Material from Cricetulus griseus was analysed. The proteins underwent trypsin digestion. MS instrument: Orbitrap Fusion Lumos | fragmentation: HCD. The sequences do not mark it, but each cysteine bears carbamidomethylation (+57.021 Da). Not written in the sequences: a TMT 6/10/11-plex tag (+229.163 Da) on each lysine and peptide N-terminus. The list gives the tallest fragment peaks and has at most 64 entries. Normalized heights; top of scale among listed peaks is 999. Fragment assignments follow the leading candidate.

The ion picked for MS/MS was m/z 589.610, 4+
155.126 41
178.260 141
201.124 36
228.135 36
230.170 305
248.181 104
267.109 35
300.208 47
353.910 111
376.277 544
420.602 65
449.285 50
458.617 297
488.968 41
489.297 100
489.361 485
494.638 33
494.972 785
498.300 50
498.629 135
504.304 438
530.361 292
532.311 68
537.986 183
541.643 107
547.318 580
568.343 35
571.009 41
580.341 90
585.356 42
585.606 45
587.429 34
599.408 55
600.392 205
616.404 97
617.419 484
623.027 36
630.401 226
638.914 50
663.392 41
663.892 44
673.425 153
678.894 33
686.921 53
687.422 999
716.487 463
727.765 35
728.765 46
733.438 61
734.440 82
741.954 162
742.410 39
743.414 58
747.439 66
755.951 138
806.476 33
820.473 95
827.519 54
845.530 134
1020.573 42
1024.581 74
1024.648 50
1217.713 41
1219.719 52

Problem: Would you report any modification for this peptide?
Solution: No.

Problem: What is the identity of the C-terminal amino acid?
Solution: K, that is, lysine.

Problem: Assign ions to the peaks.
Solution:
y1 376.277
y2 489.361
y3 617.419
y4 716.487
y5 845.530
b1 587.429
b3^2 530.361
b3^3 353.910
b5^2 630.401
b5^3 420.602
b6^2 687.422
b6^3 458.617
b7^2 755.951
b7^3 504.304
b8^2 820.473
b8^3 547.318
b9^3 580.341
b10^3 623.027
y3-H2O 599.408
y3-NH3 600.392
y5-H2O 827.519
b7-NH3^2 747.439
p-NH3^4 585.356
internal VQ 228.135
internal HE 267.109
cleaved tag 230.170
p-NH3^4 13C 585.606

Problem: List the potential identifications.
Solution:
  KKDAENHEVQLK | 0.99